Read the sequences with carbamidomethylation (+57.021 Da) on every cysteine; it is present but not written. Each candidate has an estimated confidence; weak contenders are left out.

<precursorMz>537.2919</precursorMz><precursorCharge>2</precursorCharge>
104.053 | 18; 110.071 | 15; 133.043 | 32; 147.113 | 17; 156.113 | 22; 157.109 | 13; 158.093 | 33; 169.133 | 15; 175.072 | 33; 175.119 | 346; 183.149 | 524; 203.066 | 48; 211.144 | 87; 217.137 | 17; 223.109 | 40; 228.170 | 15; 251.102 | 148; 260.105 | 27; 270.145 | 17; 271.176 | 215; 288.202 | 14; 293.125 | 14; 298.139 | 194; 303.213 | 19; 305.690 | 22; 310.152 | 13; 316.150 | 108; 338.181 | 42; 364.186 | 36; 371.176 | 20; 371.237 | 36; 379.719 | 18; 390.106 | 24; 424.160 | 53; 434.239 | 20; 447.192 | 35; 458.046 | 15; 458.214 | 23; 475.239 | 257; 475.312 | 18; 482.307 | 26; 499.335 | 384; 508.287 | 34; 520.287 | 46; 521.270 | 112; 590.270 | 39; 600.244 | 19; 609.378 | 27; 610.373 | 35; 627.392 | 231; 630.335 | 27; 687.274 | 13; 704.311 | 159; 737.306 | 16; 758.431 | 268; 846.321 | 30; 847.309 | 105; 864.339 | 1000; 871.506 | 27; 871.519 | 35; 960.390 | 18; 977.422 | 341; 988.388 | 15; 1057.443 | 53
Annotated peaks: 499.335: y4 | 758.431: y6 | 627.392: y5 | 298.139: b3-H2O | 316.150: b3 | 203.066: b2 | 871.519: y7 | 610.373: y5-NH3 | 447.192: b4 | 175.072: a2 | 482.307: y4-NH3 | 305.690: y5-NH3 2+ | 303.213: y2 | 104.053: imm(M) | 379.719: y6 2+ | 147.113: y1
ID: DSLMQPVRK
Conf.: high
Monoisotopic mass: 1072.5699 Da | Precursor mass error: -0.6 ppm | Share of listed intensity explained: 26% | Backbone bonds with an ion: 6 of 8 | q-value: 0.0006 | Order taken from the database: D1-S2, P6-V7

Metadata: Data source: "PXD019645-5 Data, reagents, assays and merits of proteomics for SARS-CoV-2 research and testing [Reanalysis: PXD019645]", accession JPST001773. Protease: trypsin. MS used: Orbitrap Fusion Lumos.